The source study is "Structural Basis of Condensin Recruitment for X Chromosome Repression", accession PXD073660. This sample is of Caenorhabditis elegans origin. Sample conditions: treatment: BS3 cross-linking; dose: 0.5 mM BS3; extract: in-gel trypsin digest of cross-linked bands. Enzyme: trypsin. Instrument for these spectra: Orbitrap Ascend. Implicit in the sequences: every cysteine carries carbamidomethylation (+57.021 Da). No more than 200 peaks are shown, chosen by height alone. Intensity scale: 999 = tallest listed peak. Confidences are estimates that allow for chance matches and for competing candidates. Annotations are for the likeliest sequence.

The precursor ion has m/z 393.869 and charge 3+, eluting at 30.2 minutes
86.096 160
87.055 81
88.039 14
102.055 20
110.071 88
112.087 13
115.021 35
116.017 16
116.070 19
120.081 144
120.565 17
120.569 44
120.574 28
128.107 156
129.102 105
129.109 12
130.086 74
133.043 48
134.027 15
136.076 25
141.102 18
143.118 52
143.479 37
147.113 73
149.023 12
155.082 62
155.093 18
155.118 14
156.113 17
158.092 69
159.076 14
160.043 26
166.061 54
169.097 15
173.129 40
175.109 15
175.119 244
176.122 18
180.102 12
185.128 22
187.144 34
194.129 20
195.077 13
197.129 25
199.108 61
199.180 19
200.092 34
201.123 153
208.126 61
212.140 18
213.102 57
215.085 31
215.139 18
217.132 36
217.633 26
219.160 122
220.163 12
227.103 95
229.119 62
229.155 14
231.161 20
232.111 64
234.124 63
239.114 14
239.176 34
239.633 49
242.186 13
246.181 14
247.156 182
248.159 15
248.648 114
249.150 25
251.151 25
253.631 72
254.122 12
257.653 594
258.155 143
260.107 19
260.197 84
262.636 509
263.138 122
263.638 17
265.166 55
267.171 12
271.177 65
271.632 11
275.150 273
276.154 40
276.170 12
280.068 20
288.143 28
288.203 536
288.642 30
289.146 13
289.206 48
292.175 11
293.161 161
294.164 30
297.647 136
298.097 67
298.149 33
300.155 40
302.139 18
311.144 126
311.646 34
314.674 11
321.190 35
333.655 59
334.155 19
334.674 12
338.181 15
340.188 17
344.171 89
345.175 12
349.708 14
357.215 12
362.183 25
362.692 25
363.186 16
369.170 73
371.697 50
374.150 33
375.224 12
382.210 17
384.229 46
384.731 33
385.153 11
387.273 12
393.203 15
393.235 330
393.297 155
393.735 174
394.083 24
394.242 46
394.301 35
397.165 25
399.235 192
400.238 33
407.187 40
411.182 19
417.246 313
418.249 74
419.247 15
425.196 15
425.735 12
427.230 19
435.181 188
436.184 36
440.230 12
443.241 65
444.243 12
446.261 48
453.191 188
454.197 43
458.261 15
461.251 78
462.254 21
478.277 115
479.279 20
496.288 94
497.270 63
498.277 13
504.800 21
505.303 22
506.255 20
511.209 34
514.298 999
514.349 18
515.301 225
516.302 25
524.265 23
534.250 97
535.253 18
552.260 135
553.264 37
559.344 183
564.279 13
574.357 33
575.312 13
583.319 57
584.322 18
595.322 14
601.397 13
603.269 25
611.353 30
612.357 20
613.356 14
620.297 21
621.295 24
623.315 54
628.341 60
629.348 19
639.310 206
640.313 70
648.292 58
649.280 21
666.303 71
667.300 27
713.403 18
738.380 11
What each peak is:
  175.119 y1
  288.203 y2
  417.246 y3
  514.298 y4
  257.653 y4++
  628.341 y5
  314.674 y5++
  293.161 b2
  453.191 b3
  227.103 b3++
  552.260 b4
  666.303 b5
  333.655 b5++
  158.092 y1-NH3
  271.177 y2-NH3
  399.235 y3-H2O
  496.288 y4-H2O
  497.270 y4-NH3
  248.648 y4-H2O++
  275.150 b2-H2O
  435.181 b3-H2O
  534.250 b4-H2O
  648.292 b5-H2O
  649.280 b5-NH3
  128.107 a1
  265.166 a2
  425.196 a3
  524.265 a4
  232.111 int. CV-CO
  260.107 int. CV
  298.097 int. HC
  340.188 int. PEI
  374.150 int. CVN
  397.165 int. HCV
  511.209 int. HCVN
  86.096 Imm-L/I
  87.055 Imm-N
  102.055 Imm-E
  110.071 Imm-H
  112.087 Imm-R-NH3
  133.043 Imm-C(cam)
  129.109 a1 isotope
  176.122 y1 isotope
  249.150 y4-H2O++ isotope
  258.155 y4++ isotope
  276.154 b2-H2O isotope
  289.206 y2 isotope
  294.164 b2 isotope
  334.155 b5++ isotope
  400.238 y3-H2O isotope
  418.249 y3 isotope
  436.184 b3-H2O isotope
  454.197 b3 isotope
  498.277 y4-NH3 isotope
  515.301 y4 isotope
  516.302 y4 2nd isotope
  535.253 b4-H2O isotope
  553.264 b4 isotope
  629.348 y5 isotope
Best candidate: [+42.0106]-IHCVNPEIR (prob. 85%)
Modified residues: acetylation on the N-terminus
Elemental formula: C50H82N16O15S
Theoretical neutral mass: 1178.5866 Da
Intensity explained: 51%
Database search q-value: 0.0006
From protein: Chromosome condensation protein dpy-27 (dpy-27, P48996)
Position in protein: 706-714
Protein's organism: Caenorhabditis elegans
Order taken from the database: I1-H2